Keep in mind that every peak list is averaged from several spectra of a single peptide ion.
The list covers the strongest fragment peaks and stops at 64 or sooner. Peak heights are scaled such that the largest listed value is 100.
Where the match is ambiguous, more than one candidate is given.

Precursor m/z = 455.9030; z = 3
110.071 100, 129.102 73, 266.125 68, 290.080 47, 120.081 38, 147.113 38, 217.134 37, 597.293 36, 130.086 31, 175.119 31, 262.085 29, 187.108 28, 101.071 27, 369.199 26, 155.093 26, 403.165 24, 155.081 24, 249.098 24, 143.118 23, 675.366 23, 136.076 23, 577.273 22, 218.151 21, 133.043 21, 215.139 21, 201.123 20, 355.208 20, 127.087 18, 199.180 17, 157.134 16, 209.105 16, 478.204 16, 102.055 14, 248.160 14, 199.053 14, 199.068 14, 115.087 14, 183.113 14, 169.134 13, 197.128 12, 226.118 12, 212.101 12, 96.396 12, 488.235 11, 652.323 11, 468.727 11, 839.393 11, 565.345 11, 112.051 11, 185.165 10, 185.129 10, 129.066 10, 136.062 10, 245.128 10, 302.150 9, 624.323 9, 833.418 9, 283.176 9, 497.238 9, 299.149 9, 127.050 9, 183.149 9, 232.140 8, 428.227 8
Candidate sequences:
#1 C(cam)EIIGNGGPLHAK, 0.99
PTMs: carbamidomethylation on C1
Chemical formula: C58H96N18O18S
Monoisotopic mass: 1364.6871 Da
Cleavages seen: 6 of 12
Residues the ladder does not order: C1-E2, I4-G8, P9-L10
Marked peaks:
110.071 100 "H immonium", 129.102 73 "y1-H2O", 266.125 68 "?", 290.080 47 "b2", 120.081 38 "?", 147.113 38 "y1", 217.134 37 "?", 597.293 36 "?", 130.086 31 "y1-NH3", 175.119 31 "?", 262.085 29 "a2", 187.108 28 "?", 101.071 27 "?", 369.199 26 "?", 155.093 26 "?", 403.165 24 "b3", 155.081 24 "?", 249.098 24 "?", 143.118 23 "?", 675.366 23 "?", 136.076 23 "?", 577.273 22 "?", 218.151 21 "y2", 133.043 21 "a1", 215.139 21 "?", 201.123 20 "y2-NH3", 355.208 20 "y3", 127.087 18 "?", 199.180 17 "?", 157.134 16 "?", 209.105 16 "?", 478.204 16 "?", 102.055 14 "E immonium", 248.160 14 "?", 199.053 14 "?", 199.068 14 "?", 115.087 14 "?", 183.113 14 "?", 169.134 13 "?", 197.128 12 "?", 226.118 12 "?", 212.101 12 "GGP internal", 96.396 12 "?", 488.235 11 "?", 652.323 11 "?", 468.727 11 "?", 839.393 11 "?", 565.345 11 "y5", 112.051 11 "?", 185.165 10 "?", 185.129 10 "?", 129.066 10 "?", 136.062 10 "?", 245.128 10 "?", 302.150 9 "?", 624.323 9 "?", 833.418 9 "y9-NH3", 283.176 9 "y5++", 497.238 9 "?", 299.149 9 "?", 127.050 9 "?", 183.149 9 "?", 232.140 8 "?", 428.227 8 "?"

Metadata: Taxonomy: Escherichia coli. Fragmentation technique: HCD.